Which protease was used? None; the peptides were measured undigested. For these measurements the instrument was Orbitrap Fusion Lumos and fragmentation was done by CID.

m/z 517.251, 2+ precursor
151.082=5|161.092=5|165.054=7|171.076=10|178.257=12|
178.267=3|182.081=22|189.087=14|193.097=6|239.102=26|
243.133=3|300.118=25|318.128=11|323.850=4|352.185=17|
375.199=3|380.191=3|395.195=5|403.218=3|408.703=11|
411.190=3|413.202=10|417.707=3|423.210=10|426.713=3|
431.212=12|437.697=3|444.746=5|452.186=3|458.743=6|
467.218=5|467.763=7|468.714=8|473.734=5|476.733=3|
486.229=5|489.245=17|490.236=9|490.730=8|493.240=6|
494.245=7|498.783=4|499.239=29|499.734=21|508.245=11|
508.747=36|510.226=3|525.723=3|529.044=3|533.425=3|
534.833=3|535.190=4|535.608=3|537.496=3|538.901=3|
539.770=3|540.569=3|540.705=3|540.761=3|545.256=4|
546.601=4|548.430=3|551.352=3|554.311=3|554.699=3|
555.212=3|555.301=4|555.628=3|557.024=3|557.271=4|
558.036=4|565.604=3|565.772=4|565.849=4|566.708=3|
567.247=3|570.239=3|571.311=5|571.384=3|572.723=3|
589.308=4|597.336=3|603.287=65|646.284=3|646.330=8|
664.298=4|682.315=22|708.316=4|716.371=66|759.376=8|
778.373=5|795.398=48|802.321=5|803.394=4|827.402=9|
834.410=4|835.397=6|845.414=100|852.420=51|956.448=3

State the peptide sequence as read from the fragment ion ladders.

The precursor at m/z 517.251 with charge 2+ has a neutral mass of 1032.487 Da.

y ladder as read from the C-terminus, with water plus a proton (19.018) as the base:
y1 182.081: +163.063 = Y
y2 239.102: +57.021 = G
y3 352.185: +113.083 = L/I
y4 489.245: +137.060 = H
y5 603.287: +114.042 = N
y6 716.371: +113.084 = L/I
y7 845.414: +129.043 = E
Taking the last y ion from MH+ leaves 188.08 = a gap (could be G + M, or S + T, in either order)

b series from the N-terminal end, starting value H+ (1.007):
b2 189.087: +188.080 = a gap (could be G + M, or S + T, in either order)
b3 318.128: +129.041 = E
b4 431.212: +113.084 = L/I
b5 545.256: +114.044 = N
b6 682.315: +137.059 = H
b7 795.398: +113.083 = L/I
b8 852.420: +57.022 = G
Difference between MH+ less water and the last b ion: 163.06 = Y

Reading, N- to C-terminus: <gap 188.080>ELNHLGY (unresolved stretches are given as masses). Any L could be I.

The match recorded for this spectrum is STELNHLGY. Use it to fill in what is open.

The gap of 188.080 is ST, calculated 188.080.
Calculated mass 1032.488 Da; observed 1032.487 Da.

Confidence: 0.99
What each peak is: 161.092 [a2], 171.076 [b2-H2O], 182.081 [y1], 189.087 [b2], 239.102 [y2], 243.133 [int. EL], 300.118 [b3-H2O], 318.128 [b3], 352.185 [y3], 403.218 [a4], 413.202 [b4-H2O], 417.707 [b8-H2O 2+], 423.210 [y7 2+], 426.713 [b8 2+], 431.212 [b4], 473.734 [y8 2+], 489.245 [y4], 508.245 [precursor-H2O 2+], 545.256 [b5], 603.287 [y5], 664.298 [b6-H2O], 682.315 [b6], 716.371 [y6], 778.373 [b7-NH3], 795.398 [b7], 827.402 [y7-H2O], 834.410 [b8-H2O], 835.397 [b8-NH3], 845.414 [y7], 852.420 [b8]